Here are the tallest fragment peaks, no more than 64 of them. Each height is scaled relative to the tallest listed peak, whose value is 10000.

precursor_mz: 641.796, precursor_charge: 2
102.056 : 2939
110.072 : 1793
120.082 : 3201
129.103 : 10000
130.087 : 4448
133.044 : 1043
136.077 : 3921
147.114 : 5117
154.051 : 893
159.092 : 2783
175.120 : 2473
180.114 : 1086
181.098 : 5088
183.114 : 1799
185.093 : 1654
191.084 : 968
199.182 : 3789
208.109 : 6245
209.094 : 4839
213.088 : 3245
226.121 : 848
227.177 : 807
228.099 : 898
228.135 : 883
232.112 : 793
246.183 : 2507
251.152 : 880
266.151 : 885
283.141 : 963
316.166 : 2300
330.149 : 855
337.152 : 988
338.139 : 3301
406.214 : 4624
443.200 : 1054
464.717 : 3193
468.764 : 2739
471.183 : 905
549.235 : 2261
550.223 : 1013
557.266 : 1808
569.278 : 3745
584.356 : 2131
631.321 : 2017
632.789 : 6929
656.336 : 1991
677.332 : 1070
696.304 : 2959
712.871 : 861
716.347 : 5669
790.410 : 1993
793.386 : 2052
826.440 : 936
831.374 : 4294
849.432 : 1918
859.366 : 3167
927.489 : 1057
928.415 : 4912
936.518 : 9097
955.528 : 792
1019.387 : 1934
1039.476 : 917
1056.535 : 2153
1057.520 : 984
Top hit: QPEPDFYC(+57.02)VK, high
Mods: carbamidomethylation on C8
Elemental formula: C58H83N13O18S
Matched intensity: 55%
Bonds covered: 8 of 9
Protein match: Ubiquitin carboxyl-terminal hydrolase MINDY-1 (MINDY1, Q8N5J2)
Position in protein: 108-117
Measured neutral mass: 1281.577 Da
Residues whose order the peaks leave open: Q1-P2
Matched peaks:
147.114,y1
246.183,y2
406.214,y3
569.278,y4
716.347,y5
831.374,y6
464.717,y7^2
226.121,b2
129.103,y1-18
130.087,y1-17
208.109,b2-18
209.094,b2-17
337.152,b3-18
338.139,b3-17
549.235,b5-18
696.304,b6-18
859.366,b7-18
632.789,precursor-18^2
185.093,int(PD-28)
213.088,int(PD)
102.056,imm E
120.082,imm F
133.044,imm C(cam)
136.077,imm Y

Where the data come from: Sample source (organism): Homo sapiens. Sample conditions: material: cell line. Enzyme used for proteolysis: trypsin. The experiment used HCD for fragmentation.